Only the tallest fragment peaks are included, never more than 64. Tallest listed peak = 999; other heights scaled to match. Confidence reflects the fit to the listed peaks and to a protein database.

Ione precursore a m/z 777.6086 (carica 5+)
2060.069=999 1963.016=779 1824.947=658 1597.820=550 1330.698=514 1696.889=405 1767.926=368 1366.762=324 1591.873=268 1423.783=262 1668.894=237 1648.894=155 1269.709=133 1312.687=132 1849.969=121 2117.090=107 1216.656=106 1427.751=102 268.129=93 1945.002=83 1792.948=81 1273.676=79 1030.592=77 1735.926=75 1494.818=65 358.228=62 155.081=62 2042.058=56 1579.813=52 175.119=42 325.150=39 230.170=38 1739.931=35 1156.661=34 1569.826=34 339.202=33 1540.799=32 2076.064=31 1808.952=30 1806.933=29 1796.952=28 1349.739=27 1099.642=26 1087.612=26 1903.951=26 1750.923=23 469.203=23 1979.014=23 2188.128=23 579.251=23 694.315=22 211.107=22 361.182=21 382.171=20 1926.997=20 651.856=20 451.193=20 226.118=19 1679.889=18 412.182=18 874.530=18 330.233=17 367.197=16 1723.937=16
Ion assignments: 175.119 -> y1+, 361.182 -> y3+, 874.530 -> y6+, 1099.642 -> y8+, 1156.661 -> y9+, 1269.709 -> y10+, 1366.762 -> y11+, 1423.783 -> y12+, 1494.818 -> y13+, 1591.873 -> y14+, 1648.894 -> y15+, 1735.926 -> y16+, 1792.948 -> y17+, 1849.969 -> y18+, 1963.016 -> y19+, 2060.069 -> y20+, 2117.090 -> y21+, 2188.128 -> y22+, 358.228 -> b2+, 1427.751 -> b11+, 1540.799 -> b12+, 1597.820 -> b13+, 1696.889 -> b14+, 1767.926 -> b15+, 1824.947 -> b16+, 1349.739 -> y11-NH3+, 1945.002 -> y19-H2O+, 2042.058 -> y20-H2O+, 1579.813 -> b13-H2O+, 1806.933 -> b16-H2O+, 330.233 -> a2+, 1569.826 -> a13+, 1668.894 -> a14+, 1739.931 -> a15+, 1796.952 -> a16+, 155.081 -> int(GP), 211.107 -> int(PP(+15.99)), 226.118 -> int(PQ), 268.129 -> int(GPP(+15.99)), 325.150 -> int(GPP(+15.99)G), 412.182 -> int(PP(+15.99)GGS), 469.203 -> int(PP(+15.99)GGSG), 230.170 -> whole tag
First choice: (+229.16)-GAP(+15.99)GEK(+229.16)GEGGP(+15.99)P(+15.99)GVAGPP(+15.99)GGSGPAGPP(+15.99)GPQGVK(+229.16)GER - 65%; none of these - 35%

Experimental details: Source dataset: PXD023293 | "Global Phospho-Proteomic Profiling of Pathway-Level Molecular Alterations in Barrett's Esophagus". The origin of the sample is Homo sapiens. Sample conditions: material: esophageal biopsy; multiplexed: Barrett's esophagus, paired adjacent normal and non-Barrett's control biopsies. The protease used was trypsin. Acquired on Q Exactive HF-X. Charge deconvolution was applied to those fragments whose charge was readable.